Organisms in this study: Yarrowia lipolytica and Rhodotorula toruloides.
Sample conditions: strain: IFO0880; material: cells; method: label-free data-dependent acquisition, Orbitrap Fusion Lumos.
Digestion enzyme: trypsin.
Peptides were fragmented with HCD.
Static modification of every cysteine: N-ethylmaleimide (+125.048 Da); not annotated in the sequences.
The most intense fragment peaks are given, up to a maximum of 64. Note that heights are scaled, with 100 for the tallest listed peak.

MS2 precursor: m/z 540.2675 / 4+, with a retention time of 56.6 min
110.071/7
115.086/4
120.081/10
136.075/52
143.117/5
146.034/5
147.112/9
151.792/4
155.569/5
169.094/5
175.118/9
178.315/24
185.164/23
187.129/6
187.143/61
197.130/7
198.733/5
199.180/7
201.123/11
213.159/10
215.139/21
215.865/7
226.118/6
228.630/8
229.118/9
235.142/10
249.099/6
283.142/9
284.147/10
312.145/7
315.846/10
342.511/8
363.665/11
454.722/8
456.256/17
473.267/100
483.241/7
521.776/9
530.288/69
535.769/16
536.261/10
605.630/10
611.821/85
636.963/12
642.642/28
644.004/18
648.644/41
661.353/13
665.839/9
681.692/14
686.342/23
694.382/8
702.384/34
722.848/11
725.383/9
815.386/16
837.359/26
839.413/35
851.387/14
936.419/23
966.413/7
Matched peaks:
175.118,y1
473.267,y8++
315.846,y8+++
530.288,y9++
611.821,y10++
661.353,y11++
725.383,y12++
839.413,y13++
605.630,y14+++
648.644,y15+++
686.342,y16+++
215.139,b2
837.359,b6
936.419,b7
521.776,y9-NH3++
197.130,b2-H2O
187.143,a2
535.769,parent-H2O++++
110.071,imm H
136.075,imm Y
Proposed peptide: TLEHCQVYNPLRPYGSR
Estimated confidence: 99%
Also possible: none close
Modifications: only the fixed ones; Calculated mass: 2157.0426 Da; Precursor error: -0.8 ppm; Matched intensity: 59%; Bonds covered: 10 of 16; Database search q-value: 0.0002; Measured neutral mass: 2157.041 Da